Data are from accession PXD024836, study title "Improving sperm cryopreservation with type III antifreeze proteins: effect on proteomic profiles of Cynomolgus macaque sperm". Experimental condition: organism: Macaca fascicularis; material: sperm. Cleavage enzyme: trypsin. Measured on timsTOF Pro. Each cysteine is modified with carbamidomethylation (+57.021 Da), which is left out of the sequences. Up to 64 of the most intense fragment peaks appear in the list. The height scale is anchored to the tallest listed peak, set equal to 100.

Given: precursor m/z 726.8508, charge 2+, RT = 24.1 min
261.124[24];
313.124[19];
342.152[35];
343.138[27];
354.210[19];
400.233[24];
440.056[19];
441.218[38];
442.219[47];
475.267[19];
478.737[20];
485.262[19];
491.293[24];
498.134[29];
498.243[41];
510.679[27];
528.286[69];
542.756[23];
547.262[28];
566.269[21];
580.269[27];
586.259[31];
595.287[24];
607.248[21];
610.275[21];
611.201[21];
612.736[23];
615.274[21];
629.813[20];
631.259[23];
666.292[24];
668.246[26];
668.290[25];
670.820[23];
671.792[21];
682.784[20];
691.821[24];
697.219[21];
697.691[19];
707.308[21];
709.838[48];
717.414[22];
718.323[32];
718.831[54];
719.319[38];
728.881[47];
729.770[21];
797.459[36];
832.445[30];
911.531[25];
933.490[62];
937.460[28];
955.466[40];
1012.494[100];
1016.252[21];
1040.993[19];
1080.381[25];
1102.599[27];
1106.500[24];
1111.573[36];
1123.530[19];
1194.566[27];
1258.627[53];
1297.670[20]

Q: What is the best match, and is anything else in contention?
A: GHFVGPGCLPHFK [very strong, 99%]

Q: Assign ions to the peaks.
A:
1012.494 y9
528.286 y4
1258.627 y11
498.243 b5
955.466 y8
441.218 b4
1111.573 y10
342.152 b3
580.269 b11^2
595.287 b6
629.813 y11^2

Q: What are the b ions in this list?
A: b3, b4, b5, b6 and b11.

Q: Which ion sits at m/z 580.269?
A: The ion b11^2 accounts for m/z 580.269: the first 11 residues (GHFVGPGCLPH), charge 2+.

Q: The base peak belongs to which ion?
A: The ion observed at m/z 1012.494 is y9. It represents the last 9 residues (GPGCLPHFK), charge 1+.